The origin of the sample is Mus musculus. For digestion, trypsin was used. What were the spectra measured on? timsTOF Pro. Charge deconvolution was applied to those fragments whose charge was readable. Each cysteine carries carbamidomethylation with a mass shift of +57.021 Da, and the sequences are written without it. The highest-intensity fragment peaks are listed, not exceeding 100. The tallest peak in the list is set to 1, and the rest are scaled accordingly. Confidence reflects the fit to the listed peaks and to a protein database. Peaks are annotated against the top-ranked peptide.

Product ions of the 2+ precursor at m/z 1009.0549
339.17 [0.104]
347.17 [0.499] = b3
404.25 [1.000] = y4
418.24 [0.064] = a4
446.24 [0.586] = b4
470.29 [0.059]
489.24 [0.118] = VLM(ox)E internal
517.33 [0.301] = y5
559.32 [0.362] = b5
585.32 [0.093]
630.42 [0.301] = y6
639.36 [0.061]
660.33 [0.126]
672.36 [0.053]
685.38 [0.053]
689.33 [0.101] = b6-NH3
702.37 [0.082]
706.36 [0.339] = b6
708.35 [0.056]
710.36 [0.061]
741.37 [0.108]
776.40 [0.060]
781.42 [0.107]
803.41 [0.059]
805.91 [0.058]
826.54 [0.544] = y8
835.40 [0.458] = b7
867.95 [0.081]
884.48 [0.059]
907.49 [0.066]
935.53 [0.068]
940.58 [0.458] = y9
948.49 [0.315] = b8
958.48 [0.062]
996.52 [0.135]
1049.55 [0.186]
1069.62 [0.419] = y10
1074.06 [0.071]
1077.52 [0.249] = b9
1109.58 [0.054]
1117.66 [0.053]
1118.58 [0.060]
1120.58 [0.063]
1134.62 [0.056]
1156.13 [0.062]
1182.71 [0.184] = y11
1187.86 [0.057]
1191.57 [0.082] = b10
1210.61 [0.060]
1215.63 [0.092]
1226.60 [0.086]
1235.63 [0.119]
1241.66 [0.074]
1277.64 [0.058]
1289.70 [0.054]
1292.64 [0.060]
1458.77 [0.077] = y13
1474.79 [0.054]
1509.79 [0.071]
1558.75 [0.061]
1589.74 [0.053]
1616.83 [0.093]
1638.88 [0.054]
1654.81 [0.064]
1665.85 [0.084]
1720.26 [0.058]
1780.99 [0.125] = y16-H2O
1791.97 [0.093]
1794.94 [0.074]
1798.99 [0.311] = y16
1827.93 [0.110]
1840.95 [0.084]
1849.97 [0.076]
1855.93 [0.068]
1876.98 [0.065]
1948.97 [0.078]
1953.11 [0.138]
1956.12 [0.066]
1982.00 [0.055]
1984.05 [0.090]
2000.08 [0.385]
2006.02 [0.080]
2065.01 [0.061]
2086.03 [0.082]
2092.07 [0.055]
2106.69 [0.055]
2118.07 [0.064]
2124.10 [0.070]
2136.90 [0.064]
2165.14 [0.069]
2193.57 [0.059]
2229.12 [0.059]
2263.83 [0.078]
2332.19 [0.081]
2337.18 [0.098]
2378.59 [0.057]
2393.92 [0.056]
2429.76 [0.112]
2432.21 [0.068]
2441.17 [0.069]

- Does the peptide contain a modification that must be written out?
  Yes, it carries oxidation on M6.

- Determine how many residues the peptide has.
  A total of 18 residues.

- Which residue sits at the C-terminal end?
  Lysine, K.

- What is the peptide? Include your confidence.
  AFQVLM(ox)ELENPVLISLGK (99%)

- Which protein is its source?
  Phospholysine phosphohistidine inorganic pyrophosphate phosphatase (Lhpp, Q9D7I5), residues 138 to 155.

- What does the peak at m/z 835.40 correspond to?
  The peak at m/z 835.40 is b7: the first 7 residues (AFQVLME), charge 1+.

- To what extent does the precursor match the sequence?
  The calculated value is m/z 1009.0556, and the resulting error is -0.6 ppm.